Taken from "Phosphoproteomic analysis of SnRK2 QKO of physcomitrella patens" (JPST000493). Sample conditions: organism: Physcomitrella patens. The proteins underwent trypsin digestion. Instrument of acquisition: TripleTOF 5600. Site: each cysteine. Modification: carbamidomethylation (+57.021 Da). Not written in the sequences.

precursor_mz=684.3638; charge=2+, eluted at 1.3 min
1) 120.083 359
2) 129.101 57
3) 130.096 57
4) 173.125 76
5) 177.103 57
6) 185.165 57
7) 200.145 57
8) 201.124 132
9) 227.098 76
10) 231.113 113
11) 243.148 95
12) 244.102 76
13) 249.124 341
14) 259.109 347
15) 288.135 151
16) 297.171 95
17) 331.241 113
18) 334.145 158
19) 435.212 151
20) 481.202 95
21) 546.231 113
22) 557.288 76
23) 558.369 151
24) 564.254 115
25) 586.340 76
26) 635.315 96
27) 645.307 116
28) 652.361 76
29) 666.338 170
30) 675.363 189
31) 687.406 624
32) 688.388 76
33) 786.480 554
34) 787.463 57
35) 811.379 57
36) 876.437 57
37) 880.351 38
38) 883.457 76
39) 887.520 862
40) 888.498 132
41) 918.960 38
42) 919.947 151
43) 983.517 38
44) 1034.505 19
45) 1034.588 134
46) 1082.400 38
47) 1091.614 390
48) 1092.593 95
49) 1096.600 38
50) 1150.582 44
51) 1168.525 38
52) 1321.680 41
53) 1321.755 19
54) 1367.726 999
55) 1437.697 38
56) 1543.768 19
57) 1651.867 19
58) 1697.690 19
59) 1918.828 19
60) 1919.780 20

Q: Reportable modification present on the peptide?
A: No reportable modification.

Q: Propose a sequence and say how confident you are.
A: EFGFTVENLLAK (confidence 0.99)

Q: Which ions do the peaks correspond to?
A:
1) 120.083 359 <F immonium>
2) 129.101 57 <y(1)-H2O>
3) 130.096 57 <?>
4) 173.125 76 <?>
5) 177.103 57 <?>
6) 185.165 57 <?>
7) 200.145 57 <?>
8) 201.124 132 <y(2)-NH3>
9) 227.098 76 <?>
10) 231.113 113 <?>
11) 243.148 95 <?>
12) 244.102 76 <?>
13) 249.124 341 <a(2)>
14) 259.109 347 <b(2)-H2O>
15) 288.135 151 <?>
16) 297.171 95 <?>
17) 331.241 113 <?>
18) 334.145 158 <b(3)>
19) 435.212 151 <?>
20) 481.202 95 <b(4)>
21) 546.231 113 <?>
22) 557.288 76 <?>
23) 558.369 151 <y(5)>
24) 564.254 115 <b(5)-H2O>
25) 586.340 76 <?>
26) 635.315 96 <?>
27) 645.307 116 <?>
28) 652.361 76 <?>
29) 666.338 170 <?>
30) 675.363 189 <prec-H2O++>
31) 687.406 624 <y(6)>
32) 688.388 76 <?>
33) 786.480 554 <y(7)>
34) 787.463 57 <?>
35) 811.379 57 <?>
36) 876.437 57 <?>
37) 880.351 38 <?>
38) 883.457 76 <?>
39) 887.520 862 <y(8)>
40) 888.498 132 <?>
41) 918.960 38 <?>
42) 919.947 151 <?>
43) 983.517 38 <?>
44) 1034.505 19 <?>
45) 1034.588 134 <y(9)>
46) 1082.400 38 <?>
47) 1091.614 390 <y(10)>
48) 1092.593 95 <?>
49) 1096.600 38 <?>
50) 1150.582 44 <b(10)>
51) 1168.525 38 <?>
52) 1321.680 41 <?>
53) 1321.755 19 <?>
54) 1367.726 999 <prec>
55) 1437.697 38 <?>
56) 1543.768 19 <?>
57) 1651.867 19 <?>
58) 1697.690 19 <?>
59) 1918.828 19 <?>
60) 1919.780 20 <?>